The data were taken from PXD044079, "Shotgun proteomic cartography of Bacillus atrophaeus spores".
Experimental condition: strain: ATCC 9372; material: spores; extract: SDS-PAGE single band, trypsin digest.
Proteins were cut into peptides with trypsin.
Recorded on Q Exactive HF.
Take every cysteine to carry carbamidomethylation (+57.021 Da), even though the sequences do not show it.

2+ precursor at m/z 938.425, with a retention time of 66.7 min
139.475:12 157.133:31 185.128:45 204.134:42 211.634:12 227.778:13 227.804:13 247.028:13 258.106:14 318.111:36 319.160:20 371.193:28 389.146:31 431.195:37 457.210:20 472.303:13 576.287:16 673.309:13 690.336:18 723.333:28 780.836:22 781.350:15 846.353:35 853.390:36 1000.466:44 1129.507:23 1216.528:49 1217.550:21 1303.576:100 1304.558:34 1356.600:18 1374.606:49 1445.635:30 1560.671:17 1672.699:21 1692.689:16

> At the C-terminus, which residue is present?
Lysine (K)

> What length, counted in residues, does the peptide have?
17 residues in total.

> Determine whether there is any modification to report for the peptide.
No, none to report.

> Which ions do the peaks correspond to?
204.134: y2 | 319.160: y3 | 576.287: y5 | 690.336: y6 | 853.390: y7 | 1000.466: y8 | 1129.507: y9 | 1216.528: y10 | 1303.576: y11 | 1374.606: y12 | 1445.635: y13 | 723.333: y13^2+ | 1560.671: y14 | 780.836: y14^2+ | 846.353: y15^2+ | 185.128: b2 | 431.195: b4 | 1672.699: b15 | 673.309: y6-NH3 | 1356.600: y12-H2O | 157.133: a2 | 258.106: internal DAA | 318.111: internal AMD | 389.146: internal AMDA

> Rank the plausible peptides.
LAMDAASSEFYNKEDGK (99%)

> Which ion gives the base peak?
The peak at m/z 1303.576 belongs to y11, i.e. the last 11 residues (SSEFYNKEDGK), charge 1+.